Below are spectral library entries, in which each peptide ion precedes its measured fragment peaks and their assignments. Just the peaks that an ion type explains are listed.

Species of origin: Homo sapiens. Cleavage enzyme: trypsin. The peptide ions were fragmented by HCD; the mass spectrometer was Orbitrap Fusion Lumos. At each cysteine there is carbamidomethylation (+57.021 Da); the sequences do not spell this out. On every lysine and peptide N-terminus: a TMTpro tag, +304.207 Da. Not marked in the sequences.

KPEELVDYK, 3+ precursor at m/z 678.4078
305.214 = 199 <intact tag>
356.145 = 86 <PEE internal>
369.262 = 564 <b1++>
451.320 = 379 <y1>
482.310 = 157 <b3++>
546.831 = 461 <b4++>
603.373 = 479 <b5++>
614.384 = 765 <y2>
652.908 = 294 <b6++>
672.406 = 85 <p-H2O+++>
710.421 = 639 <b7++>
729.411 = 620 <y3>
737.518 = 407 <b1>
791.952 = 75 <b8++>
828.479 = 321 <y4>
1070.605 = 121 <y6>
1092.656 = 78 <b4>
1199.654 = 111 <y7>
1200.661 = 128 <y7 isotope>
1205.739 = 91 <b5>
1296.701 = 999 <y8>
1304.806 = 90 <b6>
1419.834 = 187 <b7>
Confidence: 99%

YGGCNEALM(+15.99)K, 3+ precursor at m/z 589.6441
305.214 = 284 <intact tag>
451.320 = 999 <y1>
468.278 = 339 <b1>
525.299 = 307 <b2>
534.358 = 798 <y2-CH4SO>
582.321 = 714 <b3>
598.355 = 832 <y2>
647.441 = 440 <y3-CH4SO>
711.439 = 369 <y3>
742.352 = 801 <b4>
856.394 = 497 <b5>
985.436 = 433 <b6>
1056.473 = 404 <b7>
Confidence: 90%

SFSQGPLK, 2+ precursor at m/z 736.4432
120.081 = 199 <F immonium>
305.214 = 375 <intact tag>
392.246 = 396 <b1>
451.320 = 916 <y1>
511.320 = 123 <a2>
539.315 = 279 <b2>
626.347 = 260 <b3>
661.457 = 588 <y3>
718.479 = 999 <y4>
726.411 = 129 <a4>
727.437 = 145 <p-H2O++>
727.930 = 168 <p-NH3++>
754.406 = 466 <b4>
811.428 = 496 <b5>
829.512 = 110 <y5-NH3>
846.538 = 166 <y5>
933.570 = 402 <y6>
993.570 = 210 <a7>
1021.564 = 387 <b7>
1080.638 = 255 <y7>
Confidence: 99%

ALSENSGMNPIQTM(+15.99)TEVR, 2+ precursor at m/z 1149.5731
175.119 = 367 <y1>
274.187 = 329 <y2>
305.214 = 115 <intact tag>
348.256 = 131 <a1>
376.252 = 909 <b1>
403.229 = 149 <y3>
489.336 = 514 <b2>
504.277 = 168 <y4>
576.368 = 263 <b3>
688.361 = 165 <y6-CH4SO>
705.409 = 207 <b4>
752.361 = 96 <y6>
816.424 = 117 <y7-CH4SO>
819.453 = 279 <b5>
906.487 = 148 <b6>
963.502 = 122 <b7>
1026.556 = 401 <y9-CH4SO>
1090.554 = 132 <y9>
1091.556 = 147 <y9 isotope>
1094.544 = 125 <b8>
1117.574 = 999 <p-CH4SO++>
1141.066 = 212 <p-NH3++>
1180.600 = 118 <a9>
1181.595 = 129 <a9 isotope>
1208.588 = 584 <b9>
1328.664 = 196 <y12-CH4SO>
1390.732 = 130 <a11>
1415.701 = 97 <y13-CH4SO>
1418.728 = 120 <b11>
1745.812 = 127 <y16-CH4SO>
Confidence: 99%

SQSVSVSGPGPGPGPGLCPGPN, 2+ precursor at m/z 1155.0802
230.113 = 657 <y2>
287.135 = 425 <y3>
315.111 = 86 <CPG internal>
367.161 = 202 <y4-NH3>
384.188 = 999 <y4>
392.246 = 113 <b1>
520.307 = 112 <b2>
544.218 = 371 <y5>
582.270 = 185 <PGPGLC internal>
607.337 = 153 <b3>
706.406 = 223 <b4>
775.428 = 110 <b5-H2O>
793.437 = 271 <b5>
811.376 = 183 <y8>
864.511 = 74 <a6>
874.495 = 235 <b6-H2O>
892.507 = 350 <b6>
965.446 = 182 <y10>
979.537 = 330 <b7>
1018.555 = 167 <b8-H2O>
1036.563 = 213 <b8>
1119.526 = 148 <y12>
1190.635 = 230 <b10>
1191.637 = 243 <b10 isotope>
1344.712 = 169 <b12>
1345.717 = 215 <b12 isotope>
1498.788 = 81 <b14>
1499.789 = 84 <b14 isotope>
Confidence: 99%

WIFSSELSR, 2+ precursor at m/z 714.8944
120.081 = 108 <F immonium>
158.092 = 165 <y1-NH3>
175.119 = 630 <y1>
245.124 = 254 <y2-NH3>
262.151 = 159 <y2>
305.214 = 227 <intact tag>
358.208 = 159 <y3-NH3>
375.235 = 582 <y3>
463.299 = 424 <a1>
491.294 = 752 <b1>
576.384 = 72 <a2>
591.309 = 124 <y5>
604.378 = 688 <b2>
678.341 = 251 <y6>
705.888 = 498 <p-H2O++>
751.446 = 356 <b3>
808.384 = 63 <y7-NH3>
820.467 = 65 <b4-H2O>
825.409 = 668 <y7>
838.479 = 204 <b4>
907.499 = 144 <b5-H2O>
925.510 = 173 <b5>
938.493 = 999 <y8>
1026.557 = 127 <a6>
1036.542 = 181 <b6-H2O>
1054.552 = 719 <b6>
1167.636 = 212 <b7>
Confidence: 99%